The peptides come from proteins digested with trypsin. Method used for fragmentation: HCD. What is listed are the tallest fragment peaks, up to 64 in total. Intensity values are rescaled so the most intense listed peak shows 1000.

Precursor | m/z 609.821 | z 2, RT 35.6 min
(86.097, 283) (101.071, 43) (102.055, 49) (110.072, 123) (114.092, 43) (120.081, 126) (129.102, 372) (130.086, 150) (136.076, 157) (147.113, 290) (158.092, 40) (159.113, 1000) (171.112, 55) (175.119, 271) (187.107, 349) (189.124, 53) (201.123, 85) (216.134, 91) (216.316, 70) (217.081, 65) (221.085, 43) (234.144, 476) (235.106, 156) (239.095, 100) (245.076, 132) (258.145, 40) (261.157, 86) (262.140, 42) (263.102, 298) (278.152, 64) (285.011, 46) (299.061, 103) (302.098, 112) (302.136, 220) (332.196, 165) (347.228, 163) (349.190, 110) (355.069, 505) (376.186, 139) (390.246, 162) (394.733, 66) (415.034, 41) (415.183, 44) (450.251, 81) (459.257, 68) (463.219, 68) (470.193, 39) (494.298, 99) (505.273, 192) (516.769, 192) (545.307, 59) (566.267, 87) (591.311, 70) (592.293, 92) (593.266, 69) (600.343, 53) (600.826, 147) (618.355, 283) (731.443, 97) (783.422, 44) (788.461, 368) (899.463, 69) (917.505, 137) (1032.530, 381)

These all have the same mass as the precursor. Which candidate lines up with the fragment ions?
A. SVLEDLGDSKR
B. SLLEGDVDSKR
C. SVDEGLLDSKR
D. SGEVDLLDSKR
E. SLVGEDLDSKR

Best fit: C

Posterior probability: 99%
Annotation:
- a2, 159.113
- y9, 1032.530
- y7, 788.461
- b2, 187.107
- immonium L/I, 86.097
- y5, 618.355
- y1, 175.119
- b3, 302.136
- y4, 505.273
- y9 2+, 516.769
- y3, 390.246
- y8, 917.505
- int DE, 245.076
- int DEG, 302.098
- y6, 731.443
- int SK, 216.134
- y8-H2O 2+, 450.251
- y8 2+, 459.257
- y7 2+, 394.733
- int DE-CO, 217.081
- int GL, 171.112
- y5-H2O, 600.343
- immonium E, 102.055
- int DEGL, 415.183
- y1-NH3, 158.092
- b5-H2O, 470.193